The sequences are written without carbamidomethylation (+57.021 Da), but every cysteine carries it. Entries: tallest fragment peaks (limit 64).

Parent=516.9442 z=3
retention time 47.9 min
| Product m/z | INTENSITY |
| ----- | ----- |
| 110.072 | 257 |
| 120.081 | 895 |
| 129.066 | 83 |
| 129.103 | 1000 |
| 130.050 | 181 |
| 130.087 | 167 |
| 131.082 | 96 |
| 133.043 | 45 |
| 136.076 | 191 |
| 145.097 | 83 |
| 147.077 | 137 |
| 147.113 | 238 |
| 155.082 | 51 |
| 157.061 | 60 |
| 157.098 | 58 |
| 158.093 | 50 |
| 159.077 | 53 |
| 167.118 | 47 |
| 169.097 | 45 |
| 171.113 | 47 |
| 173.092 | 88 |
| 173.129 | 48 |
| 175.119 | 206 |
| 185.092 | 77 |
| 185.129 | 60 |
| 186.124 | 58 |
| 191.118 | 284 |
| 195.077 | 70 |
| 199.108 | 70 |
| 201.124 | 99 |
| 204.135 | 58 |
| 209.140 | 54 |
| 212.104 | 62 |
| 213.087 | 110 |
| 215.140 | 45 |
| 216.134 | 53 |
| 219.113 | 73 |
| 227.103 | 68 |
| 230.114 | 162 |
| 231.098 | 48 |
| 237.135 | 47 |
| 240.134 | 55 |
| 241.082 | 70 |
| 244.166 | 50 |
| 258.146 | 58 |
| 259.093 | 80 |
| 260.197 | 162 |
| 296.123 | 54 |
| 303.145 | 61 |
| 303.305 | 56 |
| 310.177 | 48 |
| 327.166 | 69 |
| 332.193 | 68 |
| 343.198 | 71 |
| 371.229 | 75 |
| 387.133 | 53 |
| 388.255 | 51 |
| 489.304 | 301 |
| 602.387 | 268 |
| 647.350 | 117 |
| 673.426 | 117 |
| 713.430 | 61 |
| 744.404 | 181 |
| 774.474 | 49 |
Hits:
* SKEEETATAITQLK, probability 99%
Modified residues: none | Elemental formula: C65H113N17O26 | Intensity explained: 36% | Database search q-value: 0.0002 | Species: Mus musculus | Neutral mass: 1547.811 Da
Explained peaks:
y1	147.11
y2	260.20
y3	388.26
y4	489.30
y5	602.39
y6	673.43
y7	774.47
b2	216.13
b3++	173.09
y1-H2O	129.10
y1-NH3	130.09
y3-NH3	371.23
b2-NH3	199.11
b3-H2O	327.17
internal-ITQ	343.20

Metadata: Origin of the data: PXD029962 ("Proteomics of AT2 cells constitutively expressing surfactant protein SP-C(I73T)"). Taxon: Mus musculus. Experimental condition: strain: C57BL/6J; material: isolated lung alveolar type 2 cells; genotype: Sftpc I73T knock-in (I73T/CreERT). Digest: trypsin. Spectra were acquired by HCD fragmentation; the instrument was Q Exactive HF.